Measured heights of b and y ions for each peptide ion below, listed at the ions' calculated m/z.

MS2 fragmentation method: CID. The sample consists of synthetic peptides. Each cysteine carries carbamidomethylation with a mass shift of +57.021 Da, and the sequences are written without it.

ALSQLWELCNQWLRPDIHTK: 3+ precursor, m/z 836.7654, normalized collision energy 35
[385.219,2] "y3"
[400.219,2] "b4"
[433.746,3] "y7++"
[490.288,4] "y8++"
[498.303,6] "y4"
[513.303,7] "b5"
[583.327,6] "y9++"
[613.330,2] "y5"
[647.357,4] "y10++"
[699.382,8] "b6"
[704.378,10] "y11++"
[710.383,5] "y6"
[784.394,21] "y12++"
[828.425,12] "b7"
[840.936,3] "y13++"
[866.484,2] "y7"
[899.956,4] "b14++"
[905.457,50] "y14++"
[941.509,4] "b8"
[979.568,1] "y8"
[998.497,100] "y15++"
[1005.996,5] "b16++"
[1055.039,34] "y16++"
[1101.540,4] "b9"
[1119.068,12] "y17++"
[1131.068,2] "b18++"
[1162.584,29] "y18++"
[1165.648,1] "y9"
[1181.592,2] "b19++"
[1215.583,3] "b10"
[1343.641,3] "b11"

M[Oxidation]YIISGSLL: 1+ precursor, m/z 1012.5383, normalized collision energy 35
[311.106,3] "b2"
[424.190,20] "b3"
[476.271,4] "y5"
[537.274,14] "b4"
[589.356,15] "y6"
[624.306,6] "b5"
[681.328,8] "b6"
[702.440,5] "y7"
[768.360,31] "b7"
[865.503,1] "y8"
[881.444,100] "b8"

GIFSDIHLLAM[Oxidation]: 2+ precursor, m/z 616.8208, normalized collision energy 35
[237.090,40] "y2"
[318.181,5] "b3"
[350.174,3] "y3"
[405.213,3] "b4"
[463.258,3] "y4"
[520.240,5] "b5"
[531.768,56] "y9++"
[534.298,3] "b10++"
[588.310,5] "y10++"
[600.317,9] "y5"
[633.324,4] "b6"
[713.401,7] "y6"
[770.383,4] "b7"
[828.428,7] "y7"
[883.467,4] "b8"
[915.460,16] "y8"
[996.551,100] "b9"
[1062.529,12] "y9"
[1067.588,42] "b10"

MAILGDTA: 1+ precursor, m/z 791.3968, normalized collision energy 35
[316.169,23] "b3"
[429.253,21] "b4"
[476.235,47] "y5"
[486.274,13] "b5"
[589.319,32] "y6"
[601.301,50] "b6"
[660.356,3] "y7"
[702.349,100] "b7"

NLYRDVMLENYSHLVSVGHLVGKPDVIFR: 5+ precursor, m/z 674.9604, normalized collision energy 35
[228.134,2] "b2"
[322.187,2] "y2"
[331.666,1] "b5++"
[344.206,1] "y9+++"
[373.713,4] "y6++"
[381.201,2] "b6++"
[381.901,1] "y10+++"
[391.198,1] "b3"
[427.587,7] "y11+++"
[435.271,7] "y3"
[437.761,3] "y7++"
[446.721,9] "b7++"
[466.272,7] "y8++"
[479.617,4] "y13+++"
[503.263,7] "b8++"
[508.628,4] "y14+++"
[515.806,23] "y9++"
[534.340,19] "y4"
[541.651,8] "y15+++"
[545.924,2] "b13+++"
[547.299,5] "b4"
[567.784,7] "b9++"
[572.348,28] "y10++"
[579.345,6] "y16+++"
[583.619,3] "b14+++"
[616.642,7] "b15+++"
[624.806,45] "b10++"
[640.877,9] "y11++"
[645.652,8] "b16+++"
[649.367,13] "y5"
[654.042,53] "y18+++"
[662.326,9] "b5"
[697.682,3] "b18+++"
[706.337,9] "b11++"
[708.397,18] "y19+++"
[718.922,8] "y13++"
[743.369,20] "b19+++"
[746.420,100] "y6"
[749.853,4] "b12++"
[761.394,26] "b6"
[762.438,32] "y14++"
[781.063,13] "b20+++"
[789.425,47] "y21+++"
[811.972,21] "y15++"
[814.086,11] "b21+++"
[818.383,21] "b13++"
[827.120,71] "y22+++"
[833.093,15] "b22+++"
[868.515,19] "y16++"
[870.800,31] "y23+++"
[874.515,11] "y7"
[875.792,16] "b23+++"
[892.435,27] "b7"
[903.823,5] "y24+++"
[908.143,3] "b24+++"
[924.459,8] "b15++"
[931.536,12] "y8"
[937.044,6] "y17++"
[942.165,3] "y25+++"
[946.485,4] "b25+++"
[967.975,3] "b16++"
[979.508,2] "b26+++"
[980.560,7] "y18++"
[994.199,1] "y26+++"
[1005.519,9] "b8"
[1017.509,2] "b17++"
[1030.604,8] "y9"
[1046.020,16] "b18++"
[1062.092,2] "y19++"
[1114.549,2] "b19++"
[1119.113,2] "y20++"
[1134.561,5] "b9"
[1143.688,2] "y10"
[1183.634,1] "y21++"
[1248.604,2] "b10"
[1249.136,2] "b22++"

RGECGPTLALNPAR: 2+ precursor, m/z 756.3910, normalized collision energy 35
[343.172,20] "b3"
[436.208,2] "b8++"
[457.252,5] "y4"
[471.727,5] "b9++"
[503.203,5] "b4"
[560.225,9] "b5"
[570.336,5] "y5"
[585.308,3] "y11++"
[633.817,5] "b12++"
[641.373,13] "y6"
[657.277,2] "b6"
[678.340,2] "y13++"
[855.505,2] "y8"
[871.409,13] "b8"
[942.446,22] "b9"
[952.557,14] "y9"
[1009.579,17] "y10"
[1055.530,24] "b10"
[1169.609,100] "y11"
[1266.626,2] "b12"
[1298.652,5] "y12"
[1337.663,35] "b13"
[1355.674,26] "y13"

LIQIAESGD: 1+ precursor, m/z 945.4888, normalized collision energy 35
[355.234,7] "b3"
[407.141,2] "y4"
[468.318,10] "b4"
[478.178,9] "y5"
[539.355,11] "b5"
[591.262,21] "y6"
[668.398,24] "b6"
[719.321,2] "y7"
[755.430,28] "b7"
[812.451,100] "b8"
[832.405,2] "y8"

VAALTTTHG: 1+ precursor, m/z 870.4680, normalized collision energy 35
[314.146,8] "y3"
[355.234,9] "b4"
[415.194,10] "y4"
[456.282,6] "b5"
[516.241,17] "y5"
[557.329,4] "b6"
[629.325,15] "y6"
[658.377,81] "b7"
[700.362,18] "y7"
[771.400,28] "y8"
[795.436,100] "b8"

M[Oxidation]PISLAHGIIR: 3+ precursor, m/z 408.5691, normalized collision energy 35
[175.119,2] "y1"
[201.147,2] "y3++"
[245.095,10] "b2"
[288.203,6] "y2"
[298.187,20] "y5++"
[333.706,73] "y6++"
[358.180,11] "b3"
[383.699,16] "b7++"
[390.248,39] "y7++"
[401.287,5] "y3"
[433.764,65] "y8++"
[458.309,37] "y4"
[468.752,2] "b9++"
[490.306,77] "y9++"
[525.294,1] "b10++"
[538.832,100] "y10++"
[595.367,6] "y5"
[629.333,9] "b6"
[666.405,4] "y6"
[866.521,1] "y8"

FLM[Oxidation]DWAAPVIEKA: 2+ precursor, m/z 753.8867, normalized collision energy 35
[218.150,2] "y2"
[261.160,2] "b2"
[328.703,5] "y6++"
[347.193,10] "y3"
[408.195,7] "b3"
[460.277,16] "y4"
[523.222,13] "b4"
[550.293,2] "y10++"
[559.345,2] "y5"
[623.810,40] "y11++"
[656.398,83] "y6"
[680.352,14] "y12++"
[709.301,100] "b5"
[727.435,57] "y7"
[780.339,30] "b6"
[798.472,68] "y8"
[851.376,59] "b7"
[948.428,2] "b8"
[984.551,22] "y9"
[1047.497,19] "b9"
[1099.578,29] "y10"
[1160.581,23] "b10"
[1246.614,13] "y11"
[1289.623,22] "b11"

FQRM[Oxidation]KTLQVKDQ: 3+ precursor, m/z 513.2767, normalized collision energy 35
[147.076,6] "y1"
[262.103,6] "y2"
[276.134,12] "b2"
[354.187,41] "b5++"
[365.708,12] "y6++"
[390.198,18] "y3"
[404.710,24] "b6++"
[432.235,6] "b3"
[461.252,24] "b7++"
[480.280,35] "y8++"
[489.267,82] "y4"
[525.282,6] "b8++"
[574.816,29] "b9++"
[579.271,18] "b4"
[617.325,29] "y5"
[631.848,18] "y10++"
[638.863,35] "b10++"
[695.877,12] "y11++"
[696.377,100] "b11++"
[707.366,29] "b5"
[730.409,24] "y6"
[831.457,6] "y7"

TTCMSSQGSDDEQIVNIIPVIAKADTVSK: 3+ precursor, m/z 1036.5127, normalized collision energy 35
[363.133,3] "b3"
[410.232,1] "y8++"
[434.261,3] "y4"
[466.774,3] "y9++"
[494.174,3] "b4"
[549.288,2] "y5"
[564.835,32] "y11++"
[581.206,2] "b5"
[620.325,5] "y6"
[621.377,12] "y12++"
[668.238,1] "b6"
[677.919,4] "y13++"
[734.940,17] "y14++"
[748.420,6] "y7"
[784.475,12] "y15++"
[796.296,9] "b7"
[819.457,12] "y8"
[853.318,4] "b8"
[905.046,8] "y17++"
[932.541,10] "y9"
[940.350,13] "b9"
[969.567,55] "y18++"
[1027.081,9] "y19++"
[1055.377,1] "b10"
[1084.594,20] "y20++"
[1128.662,68] "y11"
[1156.621,100] "y22++"
[1170.404,12] "b11"
[1220.650,17] "y23++"
[1241.746,14] "y12"
[1244.607,3] "b23++"
[1264.166,43] "y24++"
[1280.125,4] "b24++"
[1299.446,9] "b12"
[1307.682,48] "y25++"
[1337.639,6] "b25++"
[1354.830,3] "y13"
[1373.202,16] "y26++"
[1388.162,4] "b26++"
[1427.505,5] "b13"
[1437.697,3] "b27++"
[1453.218,8] "y27++"
[1468.873,8] "y14"
[1481.213,2] "b28++"
[1503.742,1] "y28++"
[1540.589,3] "b14"
[1639.657,10] "b15"
[1866.784,2] "b17"
[1979.869,7] "b18"